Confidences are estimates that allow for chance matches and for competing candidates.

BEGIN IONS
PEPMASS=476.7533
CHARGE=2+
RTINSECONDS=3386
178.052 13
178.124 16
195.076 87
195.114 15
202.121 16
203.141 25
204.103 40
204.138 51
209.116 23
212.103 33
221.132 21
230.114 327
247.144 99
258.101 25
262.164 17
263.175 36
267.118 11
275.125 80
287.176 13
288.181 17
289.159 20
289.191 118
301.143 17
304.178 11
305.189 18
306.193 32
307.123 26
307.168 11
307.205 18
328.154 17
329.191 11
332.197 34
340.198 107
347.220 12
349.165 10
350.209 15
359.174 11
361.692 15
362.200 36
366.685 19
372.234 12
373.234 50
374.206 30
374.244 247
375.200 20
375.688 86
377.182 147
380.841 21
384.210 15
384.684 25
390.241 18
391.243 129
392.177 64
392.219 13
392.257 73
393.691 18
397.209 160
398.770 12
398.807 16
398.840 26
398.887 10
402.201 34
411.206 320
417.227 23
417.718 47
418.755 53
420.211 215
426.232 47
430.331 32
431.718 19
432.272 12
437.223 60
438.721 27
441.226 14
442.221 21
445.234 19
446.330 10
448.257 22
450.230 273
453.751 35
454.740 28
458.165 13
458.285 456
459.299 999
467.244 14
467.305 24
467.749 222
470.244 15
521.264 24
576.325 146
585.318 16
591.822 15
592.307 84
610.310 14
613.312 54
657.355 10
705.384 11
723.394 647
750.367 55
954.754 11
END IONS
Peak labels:
- a(2), 202.121
- y(2), 203.141
- b(2)-H2O, 212.103
- b(2), 230.114
- y(3), 340.198
- b(3)-H2O, 359.174
- y(6) 2+, 362.200
- b(6)-H2O 2+, 366.685
- QFV internal, 375.200
- b(6) 2+, 375.688
- b(3), 377.182
- b(7)-H2O 2+, 402.201
- b(7) 2+, 411.206
- y(7)-NH3 2+, 417.718
- y(7) 2+, 426.232
- VHHA internal, 445.234
- p-H2O 2+, 467.749
- FVHH internal, 521.264
- y(5), 576.325
- a(5), 585.318
- b(5), 613.312
- y(6), 723.394
- b(6), 750.367
Peptide: TQFVHHAL
Reliability: 0.99
Calculated mass: 951.4926 Da; Precursor mass error: -0.6 ppm; Protein match: Ras GTPase-activating protein 1 (RASA1, P20936); Location: 807-814; Precursor neutral mass: 951.492 Da; Stretches of unproven order: V4-H5

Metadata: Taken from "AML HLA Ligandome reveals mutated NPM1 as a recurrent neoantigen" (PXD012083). Sampled organism(s): Homo sapiens. The sample: material: peripheral blood mononuclear cells; clinical group: acute myeloid leukemia; extract: HLA-bound peptides (immunoprecipitation). Proteolytic digestion was not part of the sample preparation. Method used for fragmentation: CID.